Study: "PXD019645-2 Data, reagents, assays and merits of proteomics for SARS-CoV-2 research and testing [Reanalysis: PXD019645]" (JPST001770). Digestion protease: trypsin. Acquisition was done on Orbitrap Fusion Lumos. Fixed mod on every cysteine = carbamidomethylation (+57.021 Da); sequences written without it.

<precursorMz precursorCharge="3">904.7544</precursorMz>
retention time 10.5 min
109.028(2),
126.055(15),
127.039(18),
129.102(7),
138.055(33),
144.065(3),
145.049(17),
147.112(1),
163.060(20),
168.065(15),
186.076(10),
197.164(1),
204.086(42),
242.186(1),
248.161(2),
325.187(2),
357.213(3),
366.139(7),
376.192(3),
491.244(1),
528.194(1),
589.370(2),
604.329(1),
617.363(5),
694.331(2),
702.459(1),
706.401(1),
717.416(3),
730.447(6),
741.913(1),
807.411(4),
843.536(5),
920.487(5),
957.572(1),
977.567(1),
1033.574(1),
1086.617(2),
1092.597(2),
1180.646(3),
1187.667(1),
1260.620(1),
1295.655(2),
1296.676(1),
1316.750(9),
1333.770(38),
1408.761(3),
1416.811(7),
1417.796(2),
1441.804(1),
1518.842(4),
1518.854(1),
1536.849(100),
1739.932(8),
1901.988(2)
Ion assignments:
- 147.112: y1
- 248.161: y2
- 491.244: y4
- 604.329: y5
- 717.416: y6
- 977.567: y8
- 1092.597: y9
- 242.186: b2
- 357.213: b3
- 617.363: b5
- 730.447: b6
- 843.536: b7
- 957.572: b8
- 1086.617: b9
- 1187.667: b10
- 129.102: y1-H2O
- 589.370: a5
- 702.459: a6
- 138.055: HexNAc fragment
- 144.065: HexNAc fragment
- 168.065: HexNAc-2H2O
- 186.076: HexNAc-H2O
- 204.086: HexNAc
- 366.139: HexHexNAc
- 528.194: Hex2HexNAc
- 1333.770: Y0
- 1536.849: Y1
- 1739.932: Y2
- 1901.988: Y3
Potential peptides:
* KLDFIILN(+1378.48)ETK: 0.90
Monoisotopic mass: 2711.2410 Da; Share of listed intensity explained: 71%; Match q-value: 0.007; Precursor neutral mass: 2711.241 Da